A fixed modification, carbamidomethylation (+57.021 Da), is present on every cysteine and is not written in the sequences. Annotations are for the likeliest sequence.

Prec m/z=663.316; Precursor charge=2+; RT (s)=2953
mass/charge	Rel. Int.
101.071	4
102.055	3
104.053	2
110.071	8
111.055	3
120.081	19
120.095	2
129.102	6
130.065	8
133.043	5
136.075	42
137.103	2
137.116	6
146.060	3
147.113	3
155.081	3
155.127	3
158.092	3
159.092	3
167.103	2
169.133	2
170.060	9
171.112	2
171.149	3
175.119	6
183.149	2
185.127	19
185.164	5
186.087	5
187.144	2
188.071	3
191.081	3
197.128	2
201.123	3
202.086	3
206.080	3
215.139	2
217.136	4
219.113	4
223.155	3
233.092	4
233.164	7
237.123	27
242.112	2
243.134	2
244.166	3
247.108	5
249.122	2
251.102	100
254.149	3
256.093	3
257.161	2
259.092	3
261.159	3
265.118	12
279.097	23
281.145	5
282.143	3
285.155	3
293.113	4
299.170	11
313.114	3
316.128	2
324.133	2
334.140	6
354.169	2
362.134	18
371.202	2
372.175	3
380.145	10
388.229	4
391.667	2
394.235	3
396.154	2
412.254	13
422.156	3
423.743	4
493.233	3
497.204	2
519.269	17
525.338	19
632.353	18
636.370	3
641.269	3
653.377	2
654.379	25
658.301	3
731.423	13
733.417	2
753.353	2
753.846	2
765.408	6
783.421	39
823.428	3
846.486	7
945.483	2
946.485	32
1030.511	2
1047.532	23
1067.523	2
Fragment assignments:
102.055  imm E
136.075  imm Y
185.127  y1
215.139  int EL-CO
237.123  int YT-CO
243.134  int EL
247.108  int YT-H2O
251.102  a2
259.092  int EE
265.118  int YT
279.097  b2
282.143  y2-NH3
293.113  int YE
299.170  y2
362.134  b3-H2O
372.175  int EEL
380.145  b3
412.254  y3
422.156  int YEE
525.338  y4
636.370  y5-H2O
654.379  y5
765.408  y6-H2O
783.421  y6
946.485  y7
1030.511  y8-NH3
1047.532  y8
Peptide candidates:
1. DYTYEELLNR[+10.0083] (prob. 0.99)
Modified residues: a heavy SILAC label on R10
Formula: C52[13C]6H86N10[15N]4O21
Monoisotopic mass: 1324.6175 Da
Backbone bonds with an ion: 8 of 9
Observed mass: 1324.617 Da

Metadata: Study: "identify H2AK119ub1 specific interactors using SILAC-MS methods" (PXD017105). The sample analysed here came from Homo sapiens. Sample details: strain: HEK293T; material: nuclear extract pull-down; extract: mononucleosome pull-down, in-gel digest; bait: H2AK119ub1 mononucleosome and unmodified H2A mononucleosome mixed. The sample was digested using trypsin. Precursors were fragmented using HCD; instrument: Q Exactive.